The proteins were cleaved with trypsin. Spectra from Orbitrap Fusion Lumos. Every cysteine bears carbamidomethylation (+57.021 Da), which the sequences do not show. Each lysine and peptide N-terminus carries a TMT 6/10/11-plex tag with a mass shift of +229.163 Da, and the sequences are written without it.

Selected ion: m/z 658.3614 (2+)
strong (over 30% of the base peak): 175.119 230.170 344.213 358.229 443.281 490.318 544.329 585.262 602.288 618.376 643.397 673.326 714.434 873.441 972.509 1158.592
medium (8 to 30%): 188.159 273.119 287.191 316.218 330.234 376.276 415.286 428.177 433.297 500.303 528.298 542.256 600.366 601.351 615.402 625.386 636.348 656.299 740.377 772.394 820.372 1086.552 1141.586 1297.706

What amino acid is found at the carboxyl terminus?
R (arginine).

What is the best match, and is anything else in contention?
NVTVAPGSADR
How sure: 99%

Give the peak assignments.
175.119: y(1) +R, 602.288: y(6), 673.326: y(7) +A, 772.394: y(8) +V, 873.441: y(9) +T, 972.509: y(10) +V, 344.213: b(1) +N, 443.281: b(2) +V, 544.329: b(3) +T, 643.397: b(4) +V, 714.434: b(5) +A, 273.119: y(2)-NH3, 585.262: y(6)-NH3, 656.299: y(7)-NH3, 625.386: b(4)-H2O, 316.218: a(1), 415.286: a(2), 615.402: a(4), 428.177: PGSAD internal, 230.170: tag ion

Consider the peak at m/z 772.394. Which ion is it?
Ion: y(8). m/z: 772.394. Corresponds to the last 8 residues (VAPGSADR), charge 1+.